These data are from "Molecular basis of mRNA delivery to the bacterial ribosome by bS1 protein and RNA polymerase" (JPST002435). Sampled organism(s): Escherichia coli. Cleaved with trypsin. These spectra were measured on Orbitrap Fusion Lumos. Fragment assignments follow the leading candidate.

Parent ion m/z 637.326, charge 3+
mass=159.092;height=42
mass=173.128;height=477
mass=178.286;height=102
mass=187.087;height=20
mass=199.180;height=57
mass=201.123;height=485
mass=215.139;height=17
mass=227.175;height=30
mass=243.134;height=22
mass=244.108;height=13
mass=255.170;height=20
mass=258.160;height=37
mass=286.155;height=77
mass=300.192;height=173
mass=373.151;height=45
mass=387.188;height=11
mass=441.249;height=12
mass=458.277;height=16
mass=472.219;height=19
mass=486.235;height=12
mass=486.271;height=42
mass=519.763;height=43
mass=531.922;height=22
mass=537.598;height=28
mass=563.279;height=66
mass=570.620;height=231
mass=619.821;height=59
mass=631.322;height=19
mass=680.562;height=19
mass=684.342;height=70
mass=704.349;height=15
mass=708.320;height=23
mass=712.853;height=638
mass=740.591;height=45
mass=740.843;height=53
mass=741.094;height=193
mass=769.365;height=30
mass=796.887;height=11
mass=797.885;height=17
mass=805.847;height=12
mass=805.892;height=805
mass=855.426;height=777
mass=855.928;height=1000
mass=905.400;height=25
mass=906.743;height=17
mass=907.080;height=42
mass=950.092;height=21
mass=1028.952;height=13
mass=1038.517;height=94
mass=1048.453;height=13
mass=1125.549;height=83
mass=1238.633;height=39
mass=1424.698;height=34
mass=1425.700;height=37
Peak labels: 1038.517: y8+, 519.763: y8++, 1125.549: y9+ +S, 563.279: y9++, 1238.633: y10+ +I, 619.821: y10++, 684.342: y11++ +E, 1424.698: y12+ +G, 712.853: y12++, 805.892: y13++ +W, 537.598: y13+++, 855.426: y14++ +V, 570.620: y14+++, 201.123: b2+ +TV, 300.192: b3+ +V, 486.271: b4+ +W, 796.887: y13-H2O++, 173.128: a2+, 458.277: a4+, 631.322: p-H2O+++, 215.139: EI-CO internal, 243.134: EI internal, 244.108: WG internal, 258.160: VW-CO internal, 286.155: VW internal, 373.151: WGE internal, 387.188: GEIS internal, 472.219: VWGE internal, 486.235: WGEI internal, 159.092: immonium W, 855.928: y14++ isotope, 1425.700: y12+ isotope
Assignment: TVVWGEISPFRPFC(cam)SK [highly likely, 90%]
PTMs: carbamidomethylation on C14
Chemical formula: C89H132N22O23S
Calculated mass: 1908.9556 Da
Bonds covered: 7 of 15
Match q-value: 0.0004
From protein: DNA gyrase inhibitor YacG (yacG, P0A8H9)
Organism: Escherichia coli
Residues whose order the peaks leave open: T1-V2, P9-K16